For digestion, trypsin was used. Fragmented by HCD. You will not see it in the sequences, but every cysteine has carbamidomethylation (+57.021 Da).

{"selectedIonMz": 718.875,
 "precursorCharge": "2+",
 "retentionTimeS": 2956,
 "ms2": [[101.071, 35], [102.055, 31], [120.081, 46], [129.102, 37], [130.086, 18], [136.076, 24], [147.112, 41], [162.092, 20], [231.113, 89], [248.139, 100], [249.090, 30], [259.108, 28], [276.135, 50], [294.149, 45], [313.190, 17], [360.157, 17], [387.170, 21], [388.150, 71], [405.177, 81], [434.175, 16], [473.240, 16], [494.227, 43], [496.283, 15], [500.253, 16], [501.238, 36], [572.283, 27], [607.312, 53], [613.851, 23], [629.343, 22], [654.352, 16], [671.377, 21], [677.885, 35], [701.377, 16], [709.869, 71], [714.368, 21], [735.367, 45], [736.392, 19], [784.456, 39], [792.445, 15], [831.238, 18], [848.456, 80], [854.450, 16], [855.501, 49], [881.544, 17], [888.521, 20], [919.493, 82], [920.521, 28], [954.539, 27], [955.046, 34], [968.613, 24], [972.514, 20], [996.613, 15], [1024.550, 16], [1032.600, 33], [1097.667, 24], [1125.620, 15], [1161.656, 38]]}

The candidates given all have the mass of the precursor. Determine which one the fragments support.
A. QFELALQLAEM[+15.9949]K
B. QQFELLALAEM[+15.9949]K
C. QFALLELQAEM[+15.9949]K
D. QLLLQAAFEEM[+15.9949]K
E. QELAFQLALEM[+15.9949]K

A - QFELALQLAEM[+15.9949]K.

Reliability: near certain, 99%
Peak labels: 101.071 is a1+, 102.055 is E immonium, 120.081 is F immonium, 129.102 is y1-H2O+, 130.086 is y1-NH3+, 147.112 is y1+, 248.139 is a2+, 259.108 is b2-NH3+, 276.135 is b2+, 294.149 is y2+, 313.190 is internal ALQ, 387.170 is b3-H2O+, 388.150 is b3-NH3+, 405.177 is b3+, 494.227 is y4+, 500.253 is b4-H2O+, 501.238 is b4-NH3+, 607.312 is y5+, 671.377 is y6-CH4SO+, 709.869 is parent-H2O++, 735.367 is y6+, 784.456 is y7-CH4SO+, 848.456 is y7+, 919.493 is y8+